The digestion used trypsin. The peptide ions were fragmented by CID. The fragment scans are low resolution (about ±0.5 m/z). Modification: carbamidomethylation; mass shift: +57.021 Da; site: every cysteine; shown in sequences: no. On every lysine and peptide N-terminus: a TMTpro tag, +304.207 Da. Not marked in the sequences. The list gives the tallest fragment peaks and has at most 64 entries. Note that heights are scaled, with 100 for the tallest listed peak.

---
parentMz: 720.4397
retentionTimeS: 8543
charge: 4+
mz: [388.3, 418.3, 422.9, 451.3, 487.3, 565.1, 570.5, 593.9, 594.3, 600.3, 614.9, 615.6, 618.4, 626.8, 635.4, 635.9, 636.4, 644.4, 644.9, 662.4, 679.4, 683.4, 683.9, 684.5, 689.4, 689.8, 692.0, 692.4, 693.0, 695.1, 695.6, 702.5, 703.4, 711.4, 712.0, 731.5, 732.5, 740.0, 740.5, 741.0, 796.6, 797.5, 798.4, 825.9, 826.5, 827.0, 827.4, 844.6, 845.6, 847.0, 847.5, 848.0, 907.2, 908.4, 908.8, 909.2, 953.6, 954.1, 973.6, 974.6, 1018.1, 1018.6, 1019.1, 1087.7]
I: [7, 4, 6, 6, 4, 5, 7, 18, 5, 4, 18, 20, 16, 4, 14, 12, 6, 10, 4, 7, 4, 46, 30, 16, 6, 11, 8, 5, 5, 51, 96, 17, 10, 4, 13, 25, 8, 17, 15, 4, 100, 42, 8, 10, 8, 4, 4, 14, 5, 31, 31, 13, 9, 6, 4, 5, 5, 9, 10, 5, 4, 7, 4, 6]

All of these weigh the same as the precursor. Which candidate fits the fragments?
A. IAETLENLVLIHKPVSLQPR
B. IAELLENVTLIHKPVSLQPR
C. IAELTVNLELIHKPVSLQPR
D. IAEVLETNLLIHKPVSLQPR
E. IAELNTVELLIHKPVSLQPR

The peptide is IAELLENVTLIHKPVSLQPR (B). Looking at matched b and y ions, we get 12 for A, 20 for B, 13 for C, 12 for D and 15 for E.

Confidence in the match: almost certain
Matched peaks: 614.9: y8++ | 683.4: y9++ +H | 740.0: y10++ +I | 847.0: y12++ +TL | 953.6: y14++ +NV | 1018.1: y15++ +E | 418.3: b1 +I | 618.4: b3 +AE | 731.5: b4 +L | 844.6: b5 +L | 973.6: b6 +E | 1087.7: b7 +N | 825.9: b12++ | 695.6: b13+++ +K | 692.0: b10-H2O++ | 796.6: y7 or y11++ | 732.5: b4 iso1 | 845.6: b5 iso1 | 974.6: b6 iso1